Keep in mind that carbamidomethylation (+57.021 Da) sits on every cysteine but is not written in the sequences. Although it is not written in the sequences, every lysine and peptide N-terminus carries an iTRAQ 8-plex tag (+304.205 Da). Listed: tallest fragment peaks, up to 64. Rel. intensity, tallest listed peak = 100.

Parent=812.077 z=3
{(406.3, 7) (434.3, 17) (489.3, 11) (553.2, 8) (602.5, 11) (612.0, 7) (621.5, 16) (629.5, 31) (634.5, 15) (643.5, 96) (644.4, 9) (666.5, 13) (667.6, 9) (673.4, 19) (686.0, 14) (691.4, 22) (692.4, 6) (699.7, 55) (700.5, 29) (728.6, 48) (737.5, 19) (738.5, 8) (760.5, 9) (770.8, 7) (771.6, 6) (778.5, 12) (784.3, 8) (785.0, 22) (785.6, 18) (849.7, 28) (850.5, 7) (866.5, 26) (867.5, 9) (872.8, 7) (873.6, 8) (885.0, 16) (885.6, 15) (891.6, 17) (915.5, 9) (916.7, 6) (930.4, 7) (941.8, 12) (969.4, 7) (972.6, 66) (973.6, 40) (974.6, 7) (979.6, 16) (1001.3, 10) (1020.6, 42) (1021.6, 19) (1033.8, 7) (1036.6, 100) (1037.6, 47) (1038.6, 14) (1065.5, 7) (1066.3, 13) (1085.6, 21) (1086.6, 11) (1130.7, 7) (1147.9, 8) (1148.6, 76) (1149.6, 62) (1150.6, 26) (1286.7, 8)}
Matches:
1) EGAESLEQHLGLEALM(+15.99)SSGR (confidence 0.99)
Molecular formula: C94[13C]7H168N29[15N]O37S
Theoretical neutral mass: 2433.2113 Da
Intensity explained: 65%
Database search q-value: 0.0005
Protein: RCG31441 (Sesn2, A0A8I5Y865)
Location: 56-75
Observed mass: 2433.209 Da
Residues whose order the peaks leave open: A3-E4, M16-R20
Assigned peaks: 434.3 = b(1), 553.2 = y(5) or y(15)^3, 643.5 = b(9)^2, 666.5 = y(6), 673.4 = b(4)-H2O, 691.4 = b(4), 692.4 = b(4) 13C, 699.7 = b(10)^2, 728.6 = b(11)^2, 737.5 = y(7), 738.5 = y(7) 13C, 760.5 = b(5)-H2O, 778.5 = b(5), 785.0 = b(12)^2, 849.7 = b(13)^2, 866.5 = y(8), 867.5 = y(8) 13C, 872.8 = y(16)^2, 873.6 = b(6)-H2O, 885.0 = b(14)^2, 891.6 = b(6), 941.8 = b(15)^2, 972.6 = y(18)^2, 979.6 = y(9), 1001.3 = y(19)^2, 1020.6 = b(7), 1021.6 = b(7) 13C, 1036.6 = y(10), 1037.6 = y(10) 13C, 1148.6 = b(8), 1286.7 = y(12)

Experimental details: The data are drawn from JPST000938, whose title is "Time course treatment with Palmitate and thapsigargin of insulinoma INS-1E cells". Source organism: Rattus rattus. Sample details: material: INS-1E insulinoma cells; strain: INS-1E. Proteins were digested with trypsin. Instrument: LTQ Orbitrap Velos (fragmentation by CID). Fragment m/z values are accurate only to about 0.5.